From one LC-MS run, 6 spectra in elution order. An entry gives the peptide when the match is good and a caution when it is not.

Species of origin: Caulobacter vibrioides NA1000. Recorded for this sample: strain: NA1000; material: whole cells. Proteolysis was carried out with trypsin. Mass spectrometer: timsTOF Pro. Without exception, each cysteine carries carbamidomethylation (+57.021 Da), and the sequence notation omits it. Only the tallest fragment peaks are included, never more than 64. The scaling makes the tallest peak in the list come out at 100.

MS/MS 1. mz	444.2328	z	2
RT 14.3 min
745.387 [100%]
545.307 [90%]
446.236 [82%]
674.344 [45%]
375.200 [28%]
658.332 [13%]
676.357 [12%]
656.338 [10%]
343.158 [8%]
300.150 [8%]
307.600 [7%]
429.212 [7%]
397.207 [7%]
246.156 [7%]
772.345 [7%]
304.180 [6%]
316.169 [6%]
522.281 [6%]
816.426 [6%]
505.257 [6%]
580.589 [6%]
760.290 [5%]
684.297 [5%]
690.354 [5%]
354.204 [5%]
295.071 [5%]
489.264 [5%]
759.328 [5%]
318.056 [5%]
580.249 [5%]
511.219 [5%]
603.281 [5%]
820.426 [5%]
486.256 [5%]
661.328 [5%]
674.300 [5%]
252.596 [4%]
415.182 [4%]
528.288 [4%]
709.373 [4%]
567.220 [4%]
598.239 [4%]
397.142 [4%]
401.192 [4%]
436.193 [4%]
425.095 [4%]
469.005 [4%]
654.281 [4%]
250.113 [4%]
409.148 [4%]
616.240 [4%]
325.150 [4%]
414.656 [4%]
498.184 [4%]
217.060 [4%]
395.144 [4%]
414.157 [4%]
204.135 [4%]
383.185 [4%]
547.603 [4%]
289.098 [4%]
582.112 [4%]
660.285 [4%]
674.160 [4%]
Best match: AAAEVAEAR 99%
Molecular formula: C36H62N12O14
Monoisotopic mass: 886.4508 Da
Precursor error: +0.2 ppm
Bond coverage: 7 of 8
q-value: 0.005
From protein: ATP synthase subunit b (atpF, A0A0H3C3F7)
Termini: one end was not made by the enzyme
Residues the ladder does not order: A8-R9
Ion assignments: 246.156 -> y2 | 325.150 -> b4-H2O | 343.158 -> b4 | 375.200 -> y3 | 429.212 -> y4-NH3 | 446.236 -> y4 | 528.288 -> y5-NH3 | 545.307 -> y5 | 656.338 -> y6-H2O | 674.344 -> y6 | 745.387 -> y7 | 816.426 -> y8

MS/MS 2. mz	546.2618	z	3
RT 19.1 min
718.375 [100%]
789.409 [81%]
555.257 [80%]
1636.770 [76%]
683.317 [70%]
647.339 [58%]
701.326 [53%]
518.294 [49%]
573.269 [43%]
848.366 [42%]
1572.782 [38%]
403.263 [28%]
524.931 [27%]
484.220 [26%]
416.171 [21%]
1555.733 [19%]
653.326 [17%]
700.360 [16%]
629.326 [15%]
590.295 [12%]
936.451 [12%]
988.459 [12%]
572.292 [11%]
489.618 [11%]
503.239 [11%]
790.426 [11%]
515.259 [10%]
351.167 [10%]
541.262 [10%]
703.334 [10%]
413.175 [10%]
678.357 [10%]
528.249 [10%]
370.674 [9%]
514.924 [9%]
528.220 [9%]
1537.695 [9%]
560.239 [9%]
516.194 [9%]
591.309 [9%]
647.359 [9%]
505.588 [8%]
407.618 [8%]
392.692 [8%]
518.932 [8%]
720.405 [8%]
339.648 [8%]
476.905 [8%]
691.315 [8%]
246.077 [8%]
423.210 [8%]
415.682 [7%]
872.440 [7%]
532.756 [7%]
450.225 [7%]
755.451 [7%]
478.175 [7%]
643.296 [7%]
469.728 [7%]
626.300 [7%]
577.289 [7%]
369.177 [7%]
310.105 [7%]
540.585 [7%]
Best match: ST[Dehydrated]PYAAQM[Oxidation]AAEDAGKK 20%; else S[Dehydrated]TPYAAQM[Oxidation]AAEDAGKK 15%
Same sequence; the site is what is uncertain.
Ion assignments, taking the likeliest candidate: 403.263 -> y4 | 413.175 -> b4-H2O | 484.220 -> b5-H2O | 518.294 -> y5 | 524.931 -> parent-CH4SO 3+ | 532.756 -> y10 2+ | 540.585 -> parent-NH3 3+ | 555.257 -> b6-H2O | 573.269 -> b6 | 629.326 -> y6-H2O | 647.339 -> y6 | 683.317 -> b7-H2O | 700.360 -> y7-H2O | 701.326 -> b7 | 718.375 -> y7 | 789.409 -> y8 | 848.366 -> b8 | 936.451 -> y9 | 1636.770 -> parent

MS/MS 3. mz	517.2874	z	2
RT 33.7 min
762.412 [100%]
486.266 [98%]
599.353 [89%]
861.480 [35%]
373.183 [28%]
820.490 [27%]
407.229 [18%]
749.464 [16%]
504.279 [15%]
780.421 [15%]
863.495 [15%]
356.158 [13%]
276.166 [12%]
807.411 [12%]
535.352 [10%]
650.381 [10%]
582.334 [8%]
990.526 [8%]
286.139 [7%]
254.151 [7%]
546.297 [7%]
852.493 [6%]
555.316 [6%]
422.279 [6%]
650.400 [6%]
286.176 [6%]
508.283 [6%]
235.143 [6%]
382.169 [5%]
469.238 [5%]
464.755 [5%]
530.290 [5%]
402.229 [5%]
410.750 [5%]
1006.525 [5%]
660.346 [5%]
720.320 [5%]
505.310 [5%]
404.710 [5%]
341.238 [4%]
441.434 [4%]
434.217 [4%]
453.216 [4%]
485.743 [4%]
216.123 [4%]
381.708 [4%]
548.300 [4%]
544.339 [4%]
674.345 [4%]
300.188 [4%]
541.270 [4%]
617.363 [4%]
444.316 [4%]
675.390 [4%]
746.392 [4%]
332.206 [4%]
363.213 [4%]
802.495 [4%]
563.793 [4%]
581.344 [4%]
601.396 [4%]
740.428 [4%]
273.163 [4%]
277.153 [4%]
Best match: no peptide assigned

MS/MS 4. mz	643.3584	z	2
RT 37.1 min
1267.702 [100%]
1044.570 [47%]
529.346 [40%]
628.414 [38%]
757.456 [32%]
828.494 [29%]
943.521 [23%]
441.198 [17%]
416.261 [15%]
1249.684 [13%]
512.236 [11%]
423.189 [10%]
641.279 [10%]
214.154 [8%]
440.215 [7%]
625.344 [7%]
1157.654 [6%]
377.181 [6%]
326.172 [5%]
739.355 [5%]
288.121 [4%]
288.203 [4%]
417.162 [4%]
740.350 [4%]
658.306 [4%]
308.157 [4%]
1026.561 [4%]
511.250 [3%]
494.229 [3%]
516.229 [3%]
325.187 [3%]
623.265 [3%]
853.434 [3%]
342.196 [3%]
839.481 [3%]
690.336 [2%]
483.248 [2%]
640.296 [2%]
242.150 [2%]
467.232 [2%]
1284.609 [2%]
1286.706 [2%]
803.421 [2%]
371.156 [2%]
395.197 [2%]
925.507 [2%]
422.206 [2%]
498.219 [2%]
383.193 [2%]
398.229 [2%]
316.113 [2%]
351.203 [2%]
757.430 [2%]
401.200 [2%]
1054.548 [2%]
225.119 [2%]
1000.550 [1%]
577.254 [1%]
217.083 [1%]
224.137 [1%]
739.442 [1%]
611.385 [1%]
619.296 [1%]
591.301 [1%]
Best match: QLTDAEVLQIR 99%
Molecular formula: C55H96N16O19
Monoisotopic mass: 1284.7038 Da
Precursor error: -1.2 ppm
Bond coverage: 9 of 10
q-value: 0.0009
From protein: Small ribosomal subunit protein uS13 (rpsM, B8H4F6)
Termini: one end was not made by the enzyme
Residues the ladder does not order: I10-R11
Ion assignments: 214.154 -> a2 | 217.083 -> int(TD) | 224.137 -> b2-H2O | 242.150 -> b2 | 288.121 -> int(TDA) | 288.203 -> y2 | 316.113 -> int(DAE) | 325.187 -> b3-H2O | 326.172 -> b3-NH3 | 401.200 -> int(LTDA) | 416.261 -> y3 | 417.162 -> int(TDAE) | 440.215 -> b4-H2O | 441.198 -> b4-NH3 | 511.250 -> b5-H2O | 512.236 -> b5-NH3 | 529.346 -> y4 | 611.385 -> y5-NH3 | 628.414 -> y5 | 640.296 -> b6-H2O | 641.279 -> b6-NH3 | 658.306 -> b6 | 739.355 -> b7-H2O | 739.442 -> y6-H2O | 740.350 -> b7-NH3 | 757.456 -> y6 | 828.494 -> y7 | 853.434 -> b8-NH3 | 925.507 -> y8-H2O | 943.521 -> y8 | 1026.561 -> y9-H2O | 1044.570 -> y9 | 1157.654 -> y10

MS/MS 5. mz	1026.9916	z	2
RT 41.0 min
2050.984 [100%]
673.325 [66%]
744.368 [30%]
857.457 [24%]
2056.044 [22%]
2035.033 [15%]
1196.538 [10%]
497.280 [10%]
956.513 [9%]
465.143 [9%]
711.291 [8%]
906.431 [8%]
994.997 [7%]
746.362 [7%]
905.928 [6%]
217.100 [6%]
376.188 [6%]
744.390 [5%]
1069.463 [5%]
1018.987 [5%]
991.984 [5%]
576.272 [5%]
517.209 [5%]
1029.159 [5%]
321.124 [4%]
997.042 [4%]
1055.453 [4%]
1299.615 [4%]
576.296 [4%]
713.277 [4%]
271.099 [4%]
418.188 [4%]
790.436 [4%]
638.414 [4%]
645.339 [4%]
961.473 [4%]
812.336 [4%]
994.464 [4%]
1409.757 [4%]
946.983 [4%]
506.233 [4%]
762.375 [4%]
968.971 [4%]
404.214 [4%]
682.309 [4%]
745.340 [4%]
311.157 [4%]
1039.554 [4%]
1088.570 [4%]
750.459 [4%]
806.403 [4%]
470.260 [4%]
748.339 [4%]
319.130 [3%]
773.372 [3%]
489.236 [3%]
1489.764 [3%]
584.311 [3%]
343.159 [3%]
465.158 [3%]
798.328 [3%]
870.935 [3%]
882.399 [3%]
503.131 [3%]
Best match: MADM[Oxidation]VFTGDLVLAPAEGSGR 80%; else M[Oxidation]ADMVFTGDLVLAPAEGSGR 10%; else M[Oxidation]ADMVFTGDLVLAPSEGAGR 10%
From protein: Zn-dependent hydrolase, glyoxalase II family (CCNA_00483, A0A0H3C6Y7)
Ion assignments, taking the likeliest candidate: 376.188 -> y4 | 465.143 -> b4 | 576.272 -> y6 | 584.311 -> y12-NH3 2+ | 673.325 -> y7 | 711.291 -> b6 | 744.368 -> y8 | 748.339 -> b7-CH4SO | 812.336 -> b7 | 857.457 -> y9 | 956.513 -> y10 | 961.473 -> y19 2+ | 994.997 -> parent-CH4SO 2+ | 1196.538 -> b11 | 1489.764 -> y15

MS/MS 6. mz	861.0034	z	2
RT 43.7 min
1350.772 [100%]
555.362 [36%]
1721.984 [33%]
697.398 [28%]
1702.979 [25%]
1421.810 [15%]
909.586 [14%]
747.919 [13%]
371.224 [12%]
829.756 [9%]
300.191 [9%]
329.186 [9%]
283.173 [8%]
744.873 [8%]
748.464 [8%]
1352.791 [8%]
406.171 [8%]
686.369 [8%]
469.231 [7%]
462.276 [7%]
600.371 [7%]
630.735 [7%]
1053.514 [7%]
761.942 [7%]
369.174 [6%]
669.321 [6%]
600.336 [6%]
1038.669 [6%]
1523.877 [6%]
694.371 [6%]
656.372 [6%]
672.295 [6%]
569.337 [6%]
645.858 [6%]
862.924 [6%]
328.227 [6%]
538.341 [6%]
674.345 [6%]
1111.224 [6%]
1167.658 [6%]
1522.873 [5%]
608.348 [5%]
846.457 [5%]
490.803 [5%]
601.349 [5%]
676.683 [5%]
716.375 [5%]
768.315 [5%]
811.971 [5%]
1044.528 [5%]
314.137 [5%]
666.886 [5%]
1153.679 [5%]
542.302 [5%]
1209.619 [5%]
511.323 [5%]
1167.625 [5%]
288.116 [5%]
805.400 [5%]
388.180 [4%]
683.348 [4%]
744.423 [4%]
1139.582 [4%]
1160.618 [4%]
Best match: VVTAPTN[Deamidated]GAAGLIPAVLR 70%
Ion assignments: 300.191 -> b3 | 314.137 -> int(PTN[Deamidated]) | 371.224 -> b4 | 538.341 -> y5-NH3 | 555.362 -> y5 | 569.337 -> b6 | 666.886 -> y14-H2O 2+ | 761.942 -> y16 2+ | 909.586 -> y9 | 1350.772 -> y14 | 1421.810 -> y15 | 1522.873 -> y16 | 1523.877 -> y16 iso1